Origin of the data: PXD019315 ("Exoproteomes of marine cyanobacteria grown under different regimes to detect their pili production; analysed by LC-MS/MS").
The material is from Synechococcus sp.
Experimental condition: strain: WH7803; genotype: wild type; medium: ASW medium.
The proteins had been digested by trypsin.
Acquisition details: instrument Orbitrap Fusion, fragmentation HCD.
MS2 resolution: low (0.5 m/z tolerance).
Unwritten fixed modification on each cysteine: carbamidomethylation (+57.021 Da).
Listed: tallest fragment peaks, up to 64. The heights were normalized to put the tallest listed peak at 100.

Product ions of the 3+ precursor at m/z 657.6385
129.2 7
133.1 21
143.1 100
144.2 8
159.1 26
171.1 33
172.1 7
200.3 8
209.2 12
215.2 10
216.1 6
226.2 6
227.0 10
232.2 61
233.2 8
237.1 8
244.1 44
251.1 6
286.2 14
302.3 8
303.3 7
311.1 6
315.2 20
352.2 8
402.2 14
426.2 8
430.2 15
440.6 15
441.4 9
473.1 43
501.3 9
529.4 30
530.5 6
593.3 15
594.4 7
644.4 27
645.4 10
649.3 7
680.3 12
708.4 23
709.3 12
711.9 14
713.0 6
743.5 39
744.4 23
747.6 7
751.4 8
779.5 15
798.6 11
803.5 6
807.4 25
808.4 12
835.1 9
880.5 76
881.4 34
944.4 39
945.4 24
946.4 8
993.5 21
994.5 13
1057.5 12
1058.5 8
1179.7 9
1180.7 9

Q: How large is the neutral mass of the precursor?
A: 1969.894 Da, found by subtracting 1.00728 from the m/z and multiplying the difference by 3.

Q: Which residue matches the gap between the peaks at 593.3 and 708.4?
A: The step is 115.1; aspartate (D) has residue mass 115.0 and matches it.

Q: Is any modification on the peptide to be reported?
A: Affirmative: oxidation on M15.

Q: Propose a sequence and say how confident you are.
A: AVDQAGADWIHVDVM(+15.99)DGR - 99%

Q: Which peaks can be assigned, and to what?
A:
- a2, 143.1
- y2, 232.2
- y8++, 473.1
- y13++, 743.5
- y8, 944.4
- b2, 171.1
- y9++, 529.4
- imm. W, 159.1
- y7, 807.4
- y8 isotope, 945.4
- y6, 708.4
- y14++, 779.5
- y5, 593.3
- b3, 286.2
- y9, 1057.5
- y6 isotope, 709.3
- y11++, 680.3
- y7 isotope, 808.4
- y2-NH3, 215.2
- y9 isotope, 1058.5
- y5 isotope, 594.4